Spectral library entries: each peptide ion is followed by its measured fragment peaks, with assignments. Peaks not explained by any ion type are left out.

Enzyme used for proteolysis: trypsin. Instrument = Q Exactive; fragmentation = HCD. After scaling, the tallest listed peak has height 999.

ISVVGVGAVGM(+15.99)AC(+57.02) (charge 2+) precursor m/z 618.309
133.043 276 C(cam) immonium
173.128 137 a2+
179.049 999 y1+
201.124 284 b2+
232.076 333 y2-H2O+
250.086 991 y2+
276.102 271 internal-GM(+15.99)A
282.182 701 b3-H2O+
285.157 161 internal-GVGA
300.193 248 b3+
375.170 144 internal-AVGM(+15.99)
397.121 220 y3+
438.272 166 b5-H2O+
454.143 410 y4+
553.211 239 y5+
681.270 233 y7+
837.360 158 y9+
Probability: 0.99